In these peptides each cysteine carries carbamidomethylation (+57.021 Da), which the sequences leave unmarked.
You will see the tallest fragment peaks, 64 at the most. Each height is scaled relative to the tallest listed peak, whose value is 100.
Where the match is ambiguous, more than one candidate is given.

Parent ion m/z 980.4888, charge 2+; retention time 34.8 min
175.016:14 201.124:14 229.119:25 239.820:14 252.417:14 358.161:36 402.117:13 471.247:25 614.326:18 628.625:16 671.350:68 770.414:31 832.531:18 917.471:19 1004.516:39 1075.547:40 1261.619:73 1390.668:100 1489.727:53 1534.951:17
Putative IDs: {"EVEIVEGEASFVGPNEVR": "99%"}
PTMs: none; Formula: C85H134N22O31; Calculated monoisotopic mass: 1958.9585 Da; Error: +2.3 ppm; Intensity explained: 81%; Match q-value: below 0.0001; From protein: Dihydrolipoyl dehydrogenase (pdhD1, A0A0D8FUU0); Residues: 111-128; Order not shown by the fragments: E1-V2, G7-E8, S10-F11, P14-R18
Marked peaks: 201.124 a2, 229.119 b2, 358.161 b3, 471.247 b4, 614.326 y5, 671.350 y6, 770.414 y7, 1004.516 y9, 1075.547 y10, 1261.619 y12, 1390.668 y13, 1489.727 y14

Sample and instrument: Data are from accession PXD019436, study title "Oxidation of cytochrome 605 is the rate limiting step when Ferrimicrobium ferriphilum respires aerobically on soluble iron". Sample species: Ferrimicrobium acidiphilum DSM 19497. Recorded for this sample: strain: DSM 19497; material: cells. The protein sample was treated with trypsin for digestion. Fragment spectra were generated by HCD and measured on Orbitrap Fusion.